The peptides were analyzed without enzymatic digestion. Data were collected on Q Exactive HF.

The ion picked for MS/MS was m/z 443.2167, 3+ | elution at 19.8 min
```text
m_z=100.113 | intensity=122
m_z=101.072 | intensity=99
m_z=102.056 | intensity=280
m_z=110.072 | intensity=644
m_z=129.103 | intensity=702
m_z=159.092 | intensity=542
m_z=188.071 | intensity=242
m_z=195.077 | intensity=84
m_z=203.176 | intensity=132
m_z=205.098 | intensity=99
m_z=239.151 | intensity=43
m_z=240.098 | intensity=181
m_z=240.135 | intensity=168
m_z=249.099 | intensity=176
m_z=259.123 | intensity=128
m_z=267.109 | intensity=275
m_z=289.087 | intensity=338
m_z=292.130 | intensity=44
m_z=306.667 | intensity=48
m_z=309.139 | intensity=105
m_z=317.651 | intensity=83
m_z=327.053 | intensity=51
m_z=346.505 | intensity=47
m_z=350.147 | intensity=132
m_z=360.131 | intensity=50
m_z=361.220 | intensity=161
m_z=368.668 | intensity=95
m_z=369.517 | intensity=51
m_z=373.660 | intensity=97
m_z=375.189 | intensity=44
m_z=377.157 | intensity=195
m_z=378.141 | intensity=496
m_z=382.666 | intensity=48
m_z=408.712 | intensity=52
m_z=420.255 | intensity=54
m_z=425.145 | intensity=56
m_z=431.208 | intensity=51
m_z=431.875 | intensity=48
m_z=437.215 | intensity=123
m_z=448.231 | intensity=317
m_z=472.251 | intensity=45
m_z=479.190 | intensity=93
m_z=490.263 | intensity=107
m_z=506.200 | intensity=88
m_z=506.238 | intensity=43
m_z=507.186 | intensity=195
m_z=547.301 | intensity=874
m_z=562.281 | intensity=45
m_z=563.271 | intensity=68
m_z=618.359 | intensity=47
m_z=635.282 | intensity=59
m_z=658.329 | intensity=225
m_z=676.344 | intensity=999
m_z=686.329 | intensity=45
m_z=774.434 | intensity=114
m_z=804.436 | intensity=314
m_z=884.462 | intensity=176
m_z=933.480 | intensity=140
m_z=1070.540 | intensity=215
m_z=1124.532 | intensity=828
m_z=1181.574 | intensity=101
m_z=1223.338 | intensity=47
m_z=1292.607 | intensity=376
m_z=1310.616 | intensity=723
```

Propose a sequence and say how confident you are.
QEHEKEVRSW (0.99)

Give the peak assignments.
| m/z | ion |
|---|---|
| 676.344 | y5 |
| 547.301 | y4 |
| 110.072 | imm(H) |
| 159.092 | imm(W) |
| 378.141 | b3-NH3 |
| 448.231 | y3 |
| 804.436 | y6 |
| 102.056 | imm(E) |
| 267.109 | internal-EH |
| 658.329 | y5-H2O |
| 1070.540 | y8 |
| 377.157 | b3-H2O |
| 507.186 | b4-NH3 |
| 240.098 | b2-H2O |
| 249.099 | internal-EH-H2O |
| 933.480 | y7 |
| 437.215 | parent-H2O+++ |
| 1181.574 | y9-H2O |
| 205.098 | y1 |
| 101.072 | a1 |
| 506.200 | b4-H2O |
| 317.651 | b5-H2O++ |
| 635.282 | b5-NH3 |
| 431.208 | y3-NH3 |
| 382.666 | b6-NH3++ |
| 562.281 | b9++ |
| 472.251 | internal-EVRS |
| 292.130 | y2 |

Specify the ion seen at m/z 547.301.
Ion: y4. m/z: 547.301. Corresponds to the last 4 residues (VRSW), charge 1+.

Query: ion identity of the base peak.
The ion y5 gives the peak at m/z 676.344; it corresponds to the last 5 residues (EVRSW), charge 1+.

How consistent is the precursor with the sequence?
The theoretical value, m/z 443.2178, yields a relative error of -2.6 ppm.